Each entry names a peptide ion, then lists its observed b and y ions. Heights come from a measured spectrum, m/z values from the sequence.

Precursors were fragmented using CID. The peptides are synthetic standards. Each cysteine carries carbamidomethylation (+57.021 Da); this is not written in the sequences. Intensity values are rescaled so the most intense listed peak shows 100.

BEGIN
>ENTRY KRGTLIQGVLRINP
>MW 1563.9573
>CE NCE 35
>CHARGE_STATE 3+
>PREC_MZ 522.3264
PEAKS
230.1135|2.0 y2;
278.6819|1.0 b5^2;
285.2033|2.0 b2;
335.2239|9.0 b6^2;
343.1976|4.0 y3;
356.2292|2.0 y6^2;
384.7400|5.0 y7^2;
399.2532|22.0 b7^2;
427.7640|5.0 b8^2;
443.2725|3.0 b4;
448.7693|11.0 y8^2;
477.2982|26.0 b9^2;
499.2987|11.0 y4;
505.3113|5.0 y9^2;
533.8402|2.0 b10^2;
556.3566|5.0 b5;
611.8907|5.0 b11^2;
612.3828|33.0 y5;
668.4328|22.0 b12^2;
669.4406|27.0 b6;
711.4512|9.0 y6;
718.9384|1.0 y13^2;
725.4543|100.0 b13^2;
768.4727|50.0 y7;
797.4992|2.0 b7;
854.5207|1.0 b8;
896.5312|9.0 y8
END

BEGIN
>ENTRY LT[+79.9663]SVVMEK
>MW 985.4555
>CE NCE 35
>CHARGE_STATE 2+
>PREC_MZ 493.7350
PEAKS
147.1128|5.0 y1;
276.1554|27.0 y2;
295.1053|30.0 b2;
303.1700|2.0 y5^2;
346.6860|46.0 y6^2;
382.1374|4.0 b3;
407.1959|58.0 y3;
437.1930|11.0 y7^2;
481.2058|16.0 b4;
506.2643|43.0 y4;
580.2742|5.0 b5;
605.3327|22.0 y5;
692.3647|100.0 y6;
711.3147|8.0 b6;
840.3573|8.0 b7;
873.3787|20.0 y7
END

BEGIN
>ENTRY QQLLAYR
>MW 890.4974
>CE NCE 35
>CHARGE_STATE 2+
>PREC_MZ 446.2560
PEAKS
175.1190|6.2 y1;
257.1244|4.1 b2;
318.1974|3.1 y5^2;
338.1823|70.1 y2;
370.2085|2.1 b3;
409.2194|100.0 y3;
522.3035|24.7 y4;
635.3875|18.6 y5;
717.3930|1.0 b6
END

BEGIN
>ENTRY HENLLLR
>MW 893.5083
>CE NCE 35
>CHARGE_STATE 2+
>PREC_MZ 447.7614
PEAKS
175.1190|10.0 y1;
267.1088|39.0 b2;
288.2030|4.0 y2;
381.1517|4.0 b3;
401.2871|12.0 y3;
494.2358|5.0 b4;
514.3712|10.0 y4;
607.3198|9.0 b5;
628.4141|100.0 y5;
720.4039|11.0 b6;
757.4567|69.0 y6
END

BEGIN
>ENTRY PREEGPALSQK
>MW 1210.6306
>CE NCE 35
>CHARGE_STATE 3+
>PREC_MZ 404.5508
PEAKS
147.1128|4.0 y1;
238.1474|11.0 y4^2;
254.1611|9.0 b2;
256.6268|8.0 b4^2;
275.1714|3.0 y2;
285.1375|21.0 b5^2;
322.1923|74.0 y6^2;
333.6639|61.0 b6^2;
350.7030|11.0 y7^2;
362.2034|76.0 y3;
369.1825|52.0 b7^2;
383.2037|9.0 b3;
425.7245|25.0 b8^2;
469.2405|5.0 b9^2;
475.2875|100.0 y4;
512.2463|16.0 b4;
533.2698|8.0 b10^2;
546.3246|65.0 y5;
557.7962|7.0 y10^2;
569.2678|78.0 b5;
643.3774|13.0 y6;
700.3988|4.0 y7;
737.3577|25.0 b7;
850.4418|2.0 b8
END

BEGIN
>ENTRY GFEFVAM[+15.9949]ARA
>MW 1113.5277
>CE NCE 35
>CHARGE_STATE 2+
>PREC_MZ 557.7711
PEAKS
205.0972|6.0 b2;
246.1561|7.0 y2;
268.1365|1.0 y5^2;
317.1932|12.0 y3;
334.1397|7.0 b3;
391.2049|1.0 y7^2;
455.7262|13.0 y8^2;
464.2286|23.0 y4;
481.2082|14.0 b4;
513.2473|100.0 b9^2;
529.2604|7.0 y9^2;
535.2657|61.0 y5;
580.2766|29.0 b5;
634.3341|20.0 y6;
651.3137|15.0 b6;
781.4025|22.0 y7;
798.3491|11.0 b7;
869.3862|8.0 b8;
910.4451|4.0 y8
END

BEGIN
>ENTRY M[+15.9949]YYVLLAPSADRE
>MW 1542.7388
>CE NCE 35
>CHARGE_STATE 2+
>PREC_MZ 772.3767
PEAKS
304.1616|2.0 y2;
311.1060|5.0 b2;
373.1774|1.0 y7^2;
419.1885|2.0 y3;
474.1693|15.0 b3;
486.2614|1.0 y9^2;
490.2256|2.0 y4;
573.2377|11.0 b4;
577.2576|4.0 y5;
617.3273|2.0 y11^2;
674.3104|100.0 y6;
686.3218|20.0 b5;
698.8501|33.0 b12^2;
745.3475|62.0 y7;
799.4059|36.0 b6;
858.4316|30.0 y8;
870.4430|60.0 b7;
967.4957|3.0 b8;
971.5156|27.0 y9;
1054.5278|2.0 b9;
1070.5841|14.0 y10;
1125.5649|2.0 b10;
1233.6473|5.0 y11
END